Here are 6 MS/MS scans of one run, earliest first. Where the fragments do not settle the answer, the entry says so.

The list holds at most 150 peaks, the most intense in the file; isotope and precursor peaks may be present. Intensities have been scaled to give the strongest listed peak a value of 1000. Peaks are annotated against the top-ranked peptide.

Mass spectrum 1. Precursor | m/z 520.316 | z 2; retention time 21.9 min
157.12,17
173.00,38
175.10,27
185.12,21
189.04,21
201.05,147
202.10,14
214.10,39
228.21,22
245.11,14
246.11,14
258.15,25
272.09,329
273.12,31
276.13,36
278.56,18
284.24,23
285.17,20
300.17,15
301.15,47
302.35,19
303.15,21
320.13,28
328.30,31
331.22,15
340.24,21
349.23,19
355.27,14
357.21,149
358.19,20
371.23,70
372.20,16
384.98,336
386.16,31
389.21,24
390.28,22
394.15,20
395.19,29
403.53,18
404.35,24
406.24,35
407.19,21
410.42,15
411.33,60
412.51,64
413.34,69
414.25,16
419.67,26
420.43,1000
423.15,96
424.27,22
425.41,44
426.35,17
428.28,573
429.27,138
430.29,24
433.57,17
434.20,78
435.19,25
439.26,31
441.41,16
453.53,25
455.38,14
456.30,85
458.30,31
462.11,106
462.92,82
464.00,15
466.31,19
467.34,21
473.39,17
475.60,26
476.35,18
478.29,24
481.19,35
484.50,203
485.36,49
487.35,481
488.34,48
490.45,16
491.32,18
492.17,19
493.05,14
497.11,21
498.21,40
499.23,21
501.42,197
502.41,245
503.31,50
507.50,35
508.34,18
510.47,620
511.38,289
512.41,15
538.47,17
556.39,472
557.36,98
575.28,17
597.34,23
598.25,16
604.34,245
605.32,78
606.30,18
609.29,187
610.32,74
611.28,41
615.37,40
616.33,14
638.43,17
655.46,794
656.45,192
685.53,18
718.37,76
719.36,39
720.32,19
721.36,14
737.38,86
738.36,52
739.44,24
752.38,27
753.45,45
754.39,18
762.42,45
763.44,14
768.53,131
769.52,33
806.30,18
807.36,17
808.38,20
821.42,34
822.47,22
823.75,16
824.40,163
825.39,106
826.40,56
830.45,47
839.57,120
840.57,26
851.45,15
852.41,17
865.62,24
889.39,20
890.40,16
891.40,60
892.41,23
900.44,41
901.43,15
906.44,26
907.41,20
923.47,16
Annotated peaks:
y8++: 420.43
y6: 655.46
y4: 428.28
y5: 556.39
y7++: 384.98
b3: 272.09
y6 iso1: 656.45
a4: 357.21
b2: 201.05
y4 iso1: 429.27
y7: 768.53
y8: 839.57
y5 iso1: 557.36
a5: 456.30
y7 iso1: 769.52
y1: 175.10
y8 iso1: 840.57
b9: 865.62
Leading candidate: AEAIVKPGVR (0.99)
Neutral mass: 1038.617 Da

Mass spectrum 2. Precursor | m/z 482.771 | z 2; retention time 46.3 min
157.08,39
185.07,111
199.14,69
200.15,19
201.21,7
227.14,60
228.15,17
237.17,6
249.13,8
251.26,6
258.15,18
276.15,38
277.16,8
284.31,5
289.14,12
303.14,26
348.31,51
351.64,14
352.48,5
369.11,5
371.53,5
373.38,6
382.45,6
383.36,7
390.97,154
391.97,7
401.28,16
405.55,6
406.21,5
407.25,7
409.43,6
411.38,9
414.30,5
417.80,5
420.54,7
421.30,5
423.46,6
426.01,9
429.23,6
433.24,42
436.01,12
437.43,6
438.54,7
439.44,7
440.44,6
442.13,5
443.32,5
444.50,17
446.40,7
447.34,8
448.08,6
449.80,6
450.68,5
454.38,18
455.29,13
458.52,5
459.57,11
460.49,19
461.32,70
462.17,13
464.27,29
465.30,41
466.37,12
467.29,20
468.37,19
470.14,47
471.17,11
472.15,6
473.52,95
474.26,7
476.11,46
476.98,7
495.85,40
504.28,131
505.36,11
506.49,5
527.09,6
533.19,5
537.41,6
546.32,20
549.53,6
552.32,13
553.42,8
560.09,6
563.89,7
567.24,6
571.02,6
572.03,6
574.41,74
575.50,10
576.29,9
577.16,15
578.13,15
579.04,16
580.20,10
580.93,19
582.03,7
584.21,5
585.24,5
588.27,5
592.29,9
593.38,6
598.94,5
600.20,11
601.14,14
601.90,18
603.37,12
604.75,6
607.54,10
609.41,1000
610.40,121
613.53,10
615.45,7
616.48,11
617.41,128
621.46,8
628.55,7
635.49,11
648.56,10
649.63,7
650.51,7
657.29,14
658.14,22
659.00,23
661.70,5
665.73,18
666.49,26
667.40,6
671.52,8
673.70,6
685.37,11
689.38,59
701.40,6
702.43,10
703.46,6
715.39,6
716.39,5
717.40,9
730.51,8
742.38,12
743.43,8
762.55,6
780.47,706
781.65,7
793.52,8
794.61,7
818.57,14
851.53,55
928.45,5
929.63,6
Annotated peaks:
y6: 780.47
y6++: 390.97
y4: 504.28
y5: 617.41
b2: 185.07
precursor-H2O++: 473.52
b5: 574.41
b4: 461.32
b6: 689.38
y7: 851.53
b3: 348.31
a4: 433.24
a2: 157.08
y2: 276.15
b4 iso1: 462.17
y4 iso1: 505.36
b5 iso1: 575.50
y6 iso1: 781.65
Leading candidate: IAYILDEK (0.75); else IAYLIEDK (0.25)
More than one peptide fits the precursor and some of the fragments.
Neutral mass: 963.527 Da

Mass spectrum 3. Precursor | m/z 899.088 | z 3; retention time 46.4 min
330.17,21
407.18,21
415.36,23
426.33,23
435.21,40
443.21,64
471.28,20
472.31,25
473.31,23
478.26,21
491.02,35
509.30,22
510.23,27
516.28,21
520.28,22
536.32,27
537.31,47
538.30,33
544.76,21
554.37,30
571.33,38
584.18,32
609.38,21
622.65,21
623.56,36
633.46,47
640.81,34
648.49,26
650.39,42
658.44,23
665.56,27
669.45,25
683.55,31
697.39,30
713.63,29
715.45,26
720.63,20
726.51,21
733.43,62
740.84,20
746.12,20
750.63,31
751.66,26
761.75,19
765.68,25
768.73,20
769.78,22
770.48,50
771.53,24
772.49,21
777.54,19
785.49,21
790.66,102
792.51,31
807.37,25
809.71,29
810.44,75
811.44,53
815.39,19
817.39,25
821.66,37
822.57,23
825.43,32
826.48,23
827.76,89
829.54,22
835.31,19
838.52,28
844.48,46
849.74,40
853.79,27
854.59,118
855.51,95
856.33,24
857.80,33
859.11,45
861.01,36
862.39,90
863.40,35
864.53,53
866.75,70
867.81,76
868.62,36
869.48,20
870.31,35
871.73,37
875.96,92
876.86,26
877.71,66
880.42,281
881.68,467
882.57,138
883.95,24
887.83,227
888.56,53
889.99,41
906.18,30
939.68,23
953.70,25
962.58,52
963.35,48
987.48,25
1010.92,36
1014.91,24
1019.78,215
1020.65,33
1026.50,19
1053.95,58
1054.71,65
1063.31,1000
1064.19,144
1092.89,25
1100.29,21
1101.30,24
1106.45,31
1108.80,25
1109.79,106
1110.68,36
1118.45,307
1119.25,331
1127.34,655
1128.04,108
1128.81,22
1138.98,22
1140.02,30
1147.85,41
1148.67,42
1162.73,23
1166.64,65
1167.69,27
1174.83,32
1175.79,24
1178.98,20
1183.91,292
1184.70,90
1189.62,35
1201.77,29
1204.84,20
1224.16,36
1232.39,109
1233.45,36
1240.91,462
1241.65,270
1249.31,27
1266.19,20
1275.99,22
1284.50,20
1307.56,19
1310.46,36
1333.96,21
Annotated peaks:
y19++: 1063.31
y20++: 1127.34
y22++: 1240.91
y21++: 1183.91
y18++: 1019.78
b21-H2O++: 1128.04
y9: 1109.79
y14++: 790.66
y22+++: 827.76
y10: 1166.64
b4: 443.21
y4: 537.31
b5: 571.33
y9 iso1: 1110.68
y10 iso1: 1167.69
b9: 987.48
b3: 330.17
Leading candidate: SQNLQSNNTEGENLGESDIKNFEK (0.99)
Neutral mass: 2694.242 Da

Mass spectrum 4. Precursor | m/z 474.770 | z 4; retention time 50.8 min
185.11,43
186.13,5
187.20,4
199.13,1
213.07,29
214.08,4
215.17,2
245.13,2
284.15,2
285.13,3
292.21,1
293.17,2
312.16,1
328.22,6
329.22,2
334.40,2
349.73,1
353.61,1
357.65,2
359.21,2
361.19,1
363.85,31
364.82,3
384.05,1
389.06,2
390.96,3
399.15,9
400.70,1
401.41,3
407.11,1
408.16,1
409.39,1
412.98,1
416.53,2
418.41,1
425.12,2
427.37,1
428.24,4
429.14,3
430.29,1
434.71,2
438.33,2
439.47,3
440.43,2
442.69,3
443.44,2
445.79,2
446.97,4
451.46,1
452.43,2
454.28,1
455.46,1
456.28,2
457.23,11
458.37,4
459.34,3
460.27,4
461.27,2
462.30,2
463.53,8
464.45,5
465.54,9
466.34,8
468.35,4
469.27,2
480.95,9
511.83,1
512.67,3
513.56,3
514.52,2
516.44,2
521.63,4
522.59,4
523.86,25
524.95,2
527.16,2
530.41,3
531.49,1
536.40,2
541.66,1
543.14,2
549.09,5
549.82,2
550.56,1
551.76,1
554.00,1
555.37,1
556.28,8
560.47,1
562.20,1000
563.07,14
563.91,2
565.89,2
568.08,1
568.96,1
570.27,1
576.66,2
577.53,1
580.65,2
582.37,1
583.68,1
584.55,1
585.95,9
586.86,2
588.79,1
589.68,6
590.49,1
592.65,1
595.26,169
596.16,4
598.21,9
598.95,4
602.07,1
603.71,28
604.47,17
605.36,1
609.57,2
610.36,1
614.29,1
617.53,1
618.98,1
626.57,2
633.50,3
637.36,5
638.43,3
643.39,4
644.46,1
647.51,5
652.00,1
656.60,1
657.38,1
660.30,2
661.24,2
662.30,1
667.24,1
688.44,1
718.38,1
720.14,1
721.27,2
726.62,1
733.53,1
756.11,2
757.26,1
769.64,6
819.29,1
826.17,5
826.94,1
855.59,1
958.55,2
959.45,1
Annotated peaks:
y15+++: 562.20
y16+++: 595.26
a2: 185.11
b2: 213.07
y14+++: 523.86
Leading candidate: LVDELREVSEGRPIGVK (0.90)
Neutral mass: 1895.051 Da

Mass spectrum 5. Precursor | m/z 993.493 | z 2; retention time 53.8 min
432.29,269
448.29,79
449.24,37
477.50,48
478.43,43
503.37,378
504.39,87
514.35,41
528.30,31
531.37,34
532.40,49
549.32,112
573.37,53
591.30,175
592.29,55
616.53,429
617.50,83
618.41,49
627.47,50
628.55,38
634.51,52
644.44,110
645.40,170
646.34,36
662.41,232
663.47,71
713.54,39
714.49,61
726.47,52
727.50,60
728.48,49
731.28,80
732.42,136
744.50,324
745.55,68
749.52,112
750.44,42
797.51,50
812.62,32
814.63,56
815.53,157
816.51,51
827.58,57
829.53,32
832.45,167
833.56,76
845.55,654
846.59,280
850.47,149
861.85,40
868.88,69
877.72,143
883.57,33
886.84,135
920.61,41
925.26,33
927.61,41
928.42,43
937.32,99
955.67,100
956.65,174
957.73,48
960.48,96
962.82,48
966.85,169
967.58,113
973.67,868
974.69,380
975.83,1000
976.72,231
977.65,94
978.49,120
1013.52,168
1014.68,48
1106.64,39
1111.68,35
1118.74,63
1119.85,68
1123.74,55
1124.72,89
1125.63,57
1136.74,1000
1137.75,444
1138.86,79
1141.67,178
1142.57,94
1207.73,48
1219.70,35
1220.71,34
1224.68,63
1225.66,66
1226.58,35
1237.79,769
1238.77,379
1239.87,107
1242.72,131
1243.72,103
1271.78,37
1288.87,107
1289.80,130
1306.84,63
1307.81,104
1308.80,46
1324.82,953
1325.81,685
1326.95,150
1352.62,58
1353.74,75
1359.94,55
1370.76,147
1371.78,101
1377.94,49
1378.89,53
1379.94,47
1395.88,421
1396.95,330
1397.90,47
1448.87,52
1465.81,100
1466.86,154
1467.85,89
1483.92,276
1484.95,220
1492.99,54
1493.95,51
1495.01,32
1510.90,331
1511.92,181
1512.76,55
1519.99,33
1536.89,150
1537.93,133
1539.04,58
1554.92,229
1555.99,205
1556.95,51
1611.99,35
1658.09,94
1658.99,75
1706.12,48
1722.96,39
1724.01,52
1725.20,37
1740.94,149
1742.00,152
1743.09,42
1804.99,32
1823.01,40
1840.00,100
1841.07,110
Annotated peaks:
y10: 1136.74
y12: 1324.82
y9: 973.67
y11: 1237.79
y12 iso1: 1325.81
y8: 845.55
y10 iso1: 1137.75
y6: 616.53
y13: 1395.88
y9 iso1: 974.69
y11 iso1: 1238.77
y5: 503.37
y14: 1510.90
y13 iso1: 1396.95
y7: 744.50
y8 iso1: 846.59
b13: 1483.92
y4: 432.29
b6: 662.41
b14: 1554.92
b13 iso1: 1484.95
b14 iso1: 1555.99
y14 iso1: 1511.92
b10: 1141.67
b5: 591.30
y9-NH3: 956.65
b6-NH3: 645.40
b9: 1013.52
b8-H2O: 832.45
b13-NH3: 1466.86
b16 iso1: 1742.00
b14-H2O: 1536.89
b16: 1740.94
b8: 850.47
b12: 1370.76
y16-H2O++: 877.72
b7-NH3: 732.42
y16++: 886.84
b14-H2O iso1: 1537.93
b11: 1242.72
b7: 749.52
b17 iso1: 1841.07
b6-H2O: 644.44
y12-NH3: 1307.81
b11 iso1: 1243.72
b12 iso1: 1371.78
b17: 1840.00
y9-H2O: 955.67
b13-H2O: 1465.81
y17++: 937.32
b10 iso1: 1142.57
y15: 1658.09
b13-NH3 iso1: 1467.85
b10-NH3: 1124.72
y5 iso1: 504.39
y6 iso1: 617.50
y15 iso1: 1658.99
b12-NH3: 1353.74
b6 iso1: 663.47
y7 iso1: 745.55
b11-NH3: 1225.66
y12-H2O: 1306.84
y10-H2O: 1118.74
b11-H2O: 1224.68
y7-NH3: 727.50
y8-H2O: 827.58
b10-NH3 iso1: 1125.63
b5 iso1: 592.29
b10-H2O: 1123.74
b5-H2O: 573.37
y13-NH3: 1378.89
b16-NH3: 1724.01
a6: 634.51
b9 iso1: 1014.68
y9-NH3 iso1: 957.73
y13-NH3 iso1: 1379.94
y12-NH3 iso1: 1308.80
b7 iso1: 750.44
b17-NH3: 1823.01
b16-H2O: 1722.96
b16-NH3 iso1: 1725.20
b6-NH3 iso1: 646.34
y11-H2O: 1219.70
b11-NH3 iso1: 1226.58
b15: 1611.99
y15++: 829.53
Leading candidate: ITNFDASTYQTQIAGEVK (0.99)
Neutral mass: 1984.971 Da

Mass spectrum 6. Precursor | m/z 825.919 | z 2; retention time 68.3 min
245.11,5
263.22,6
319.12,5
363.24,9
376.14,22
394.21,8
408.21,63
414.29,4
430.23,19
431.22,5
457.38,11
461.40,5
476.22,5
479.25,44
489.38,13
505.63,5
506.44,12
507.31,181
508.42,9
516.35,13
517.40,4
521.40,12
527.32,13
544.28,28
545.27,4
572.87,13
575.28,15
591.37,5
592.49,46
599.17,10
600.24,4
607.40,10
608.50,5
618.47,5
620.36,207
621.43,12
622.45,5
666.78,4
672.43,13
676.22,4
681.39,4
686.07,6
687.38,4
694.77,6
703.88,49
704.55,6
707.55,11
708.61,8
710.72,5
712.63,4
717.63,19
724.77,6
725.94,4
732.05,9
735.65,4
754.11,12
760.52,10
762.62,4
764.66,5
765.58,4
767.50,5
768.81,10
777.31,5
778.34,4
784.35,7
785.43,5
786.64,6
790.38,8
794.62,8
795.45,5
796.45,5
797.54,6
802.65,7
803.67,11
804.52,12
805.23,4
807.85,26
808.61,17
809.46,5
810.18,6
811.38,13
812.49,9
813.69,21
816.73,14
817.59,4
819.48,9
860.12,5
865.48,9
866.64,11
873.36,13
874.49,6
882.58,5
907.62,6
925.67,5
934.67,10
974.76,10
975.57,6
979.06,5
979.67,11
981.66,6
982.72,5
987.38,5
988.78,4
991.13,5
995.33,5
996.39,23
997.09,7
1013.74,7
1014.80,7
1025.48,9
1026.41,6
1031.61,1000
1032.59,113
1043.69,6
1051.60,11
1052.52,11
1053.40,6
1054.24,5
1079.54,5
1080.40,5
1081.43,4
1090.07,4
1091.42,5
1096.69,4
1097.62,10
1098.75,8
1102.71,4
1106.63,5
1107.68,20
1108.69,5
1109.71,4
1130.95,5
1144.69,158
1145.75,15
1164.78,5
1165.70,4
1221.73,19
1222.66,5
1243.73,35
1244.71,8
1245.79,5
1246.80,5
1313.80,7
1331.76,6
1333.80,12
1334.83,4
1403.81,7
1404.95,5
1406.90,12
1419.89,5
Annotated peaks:
y9: 1031.61
b5: 620.36
b4: 507.31
y10: 1144.69
y9 iso1: 1032.59
b3: 408.21
y12++: 703.88
a5: 592.49
a4: 479.25
y11: 1243.73
y5: 544.28
y10 iso1: 1145.75
b5 iso1: 621.43
b4 iso1: 508.42
y11 iso1: 1244.71
y5 iso1: 545.27
Leading candidate: MIYVIPDFQNPTGR (0.99)
Neutral mass: 1649.823 Da

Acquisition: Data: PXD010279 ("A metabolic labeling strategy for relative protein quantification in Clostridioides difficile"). organism=Clostridioides difficile 630. Experimental condition: strain: 630Δerm; material: cells; extract: cytosolic protein fraction; medium: brain heart infusion (BHI) complex medium; time: late exponential phase; internal standard: 15N-labelled cells grown on 15N-CDCM. Proteins were cut into peptides with trypsin. Instrument = LTQ Orbitrap Velos; fragmentation = CID. Fragment m/z values are accurate only to about 0.5.